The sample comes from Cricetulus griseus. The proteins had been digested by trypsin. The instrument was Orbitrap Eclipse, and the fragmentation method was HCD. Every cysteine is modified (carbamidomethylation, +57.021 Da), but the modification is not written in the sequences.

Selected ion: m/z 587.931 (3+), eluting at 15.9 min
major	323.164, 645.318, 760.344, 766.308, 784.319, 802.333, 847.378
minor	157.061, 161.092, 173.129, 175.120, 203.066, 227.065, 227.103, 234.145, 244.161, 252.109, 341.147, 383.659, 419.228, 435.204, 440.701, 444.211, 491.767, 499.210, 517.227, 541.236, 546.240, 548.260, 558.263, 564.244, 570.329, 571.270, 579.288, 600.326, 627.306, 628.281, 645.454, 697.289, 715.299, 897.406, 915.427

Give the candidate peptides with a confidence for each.
STQHSSSSLSDPENASK
Confidence in the match: 0.99

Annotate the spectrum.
[(645.318, "y6"), (847.378, "y8"), (323.164, "y6 2+"), (784.319, "b8-H2O"), (802.333, "b8"), (760.344, "y7"), (897.406, "b9-H2O"), (419.228, "y4"), (697.289, "b7-H2O"), (203.066, "internal SD"), (541.236, "b5"), (341.147, "internal PEN"), (715.299, "b7"), (627.306, "y6-H2O"), (227.103, "internal PE"), (234.145, "y2"), (161.092, "a2")]

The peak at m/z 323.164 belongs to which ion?
The m/z 323.164 peak is y6 2+, meaning the last 6 residues (PENASK), charge 2+.

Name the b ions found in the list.
b5, b7 and b8.

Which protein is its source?
Cordon-bleu protein-like 1 isoform X2 (Cobll1, A0A9J7G7Z8), residues 737 to 753 (shared; other genes: 3).

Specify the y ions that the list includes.
y2, y4, y6, y7 and y8.